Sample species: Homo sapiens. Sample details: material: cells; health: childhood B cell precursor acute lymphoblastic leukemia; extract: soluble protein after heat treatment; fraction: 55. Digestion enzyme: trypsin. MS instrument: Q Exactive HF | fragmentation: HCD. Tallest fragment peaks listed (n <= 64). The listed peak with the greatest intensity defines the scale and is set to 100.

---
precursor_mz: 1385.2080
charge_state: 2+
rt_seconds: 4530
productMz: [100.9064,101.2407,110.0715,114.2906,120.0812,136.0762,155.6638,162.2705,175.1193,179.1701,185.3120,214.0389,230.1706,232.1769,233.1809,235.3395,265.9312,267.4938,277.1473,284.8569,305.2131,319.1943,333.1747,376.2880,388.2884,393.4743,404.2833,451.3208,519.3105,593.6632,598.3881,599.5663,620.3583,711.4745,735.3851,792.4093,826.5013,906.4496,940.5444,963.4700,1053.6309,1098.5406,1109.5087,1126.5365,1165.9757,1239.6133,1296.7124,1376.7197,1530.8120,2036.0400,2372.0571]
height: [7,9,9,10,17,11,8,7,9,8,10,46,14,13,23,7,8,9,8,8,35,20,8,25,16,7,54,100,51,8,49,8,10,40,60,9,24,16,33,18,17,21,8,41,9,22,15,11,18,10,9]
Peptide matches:
* (+304.21)-VDTDGNGYISFNELNDLFK(+304.21) 90%
Modifications: a TMTpro tag on the N-terminus and a TMTpro tag on K19
Calculated monoisotopic mass: 2768.4154 Da
Mass error: -5.0 ppm
Cleavages seen: 16 of 18
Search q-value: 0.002
From protein: Plastin-2 (LCP1, P13796)
Species: Homo sapiens
Identified fragments:
y1 451.3208
y2 598.3881
y3 711.4745
y4 826.5013
y5 940.5444
y6 1053.6309
y8 1296.7124
y10 1530.8120
b1 404.2833
b2 519.3105
b3 620.3583
b4 735.3851
b5 792.4093
b6 906.4496
b7 963.4700
b8 1126.5365
b9 1239.6133
b8-NH3 1109.5087
a1 376.2880
a8 1098.5406
immonium F 120.0812
immonium Y 136.0762
intact tag 305.2131